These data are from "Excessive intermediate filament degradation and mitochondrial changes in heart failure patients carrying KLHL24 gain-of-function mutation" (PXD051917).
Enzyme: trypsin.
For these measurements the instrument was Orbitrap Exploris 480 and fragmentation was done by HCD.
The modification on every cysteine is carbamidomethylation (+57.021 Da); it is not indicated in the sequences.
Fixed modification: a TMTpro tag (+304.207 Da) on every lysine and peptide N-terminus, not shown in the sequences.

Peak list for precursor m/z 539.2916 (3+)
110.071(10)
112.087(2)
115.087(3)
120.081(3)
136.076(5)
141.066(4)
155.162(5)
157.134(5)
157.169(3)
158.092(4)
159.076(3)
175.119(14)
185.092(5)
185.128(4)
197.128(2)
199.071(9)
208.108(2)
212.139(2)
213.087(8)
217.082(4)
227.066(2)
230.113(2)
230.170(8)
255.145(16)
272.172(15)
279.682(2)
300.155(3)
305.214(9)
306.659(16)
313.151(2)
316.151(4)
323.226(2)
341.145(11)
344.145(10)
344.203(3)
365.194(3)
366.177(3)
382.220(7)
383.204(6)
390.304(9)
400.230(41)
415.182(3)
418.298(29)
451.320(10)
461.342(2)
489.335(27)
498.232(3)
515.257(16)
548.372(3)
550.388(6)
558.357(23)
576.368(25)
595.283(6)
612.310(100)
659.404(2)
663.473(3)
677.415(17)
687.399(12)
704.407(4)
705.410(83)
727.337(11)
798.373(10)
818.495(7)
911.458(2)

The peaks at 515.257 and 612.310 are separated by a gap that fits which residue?
Taking the difference yields 97.053, in agreement with proline (P), residue mass 97.053.

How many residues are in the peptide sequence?
12 residues in total.

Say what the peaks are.
612.310 -> y5+ | 705.410 -> b4+ | 400.230 -> y3+ | 418.298 -> b1+ | 489.335 -> b2+ | 576.368 -> b3+ | 558.357 -> b3-H2O+ | 677.415 -> a4+ | 255.145 -> y2-NH3+ | 515.257 -> y4+ | 306.659 -> y5++ | 272.172 -> y2+ | 175.119 -> y1+ | 687.399 -> b4-H2O+ | 341.145 -> int. PDQ | 727.337 -> y6+ | 798.373 -> y7+ | 305.214 -> cleaved tag | 390.304 -> a1+ | 199.071 -> int. SE-H2O | 213.087 -> int. DP | 818.495 -> b5+ | 382.220 -> y3-H2O+ | 383.204 -> y3-NH3+ | 595.283 -> y5-NH3+ | 185.092 -> int. DP-CO | 157.134 -> int. LA-CO | 158.092 -> y1-NH3+ | 185.128 -> int. LA | 217.082 -> int. SE | 141.066 -> int. AS-H2O | 498.232 -> y4-NH3+ | 159.076 -> int. AS | 300.155 -> int. LAD | 548.372 -> a3+ | 112.087 -> Imm-R-NH3 | 461.342 -> a2+ | 911.458 -> y8+

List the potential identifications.
LASELADPDQPR (firm)

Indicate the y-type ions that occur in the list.
y1, y2, y3, y4, y5, y6, y7 and y8.

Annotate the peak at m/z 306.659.
m/z 306.659 is due to y5++, that is, the last 5 residues (PDQPR), charge 2+.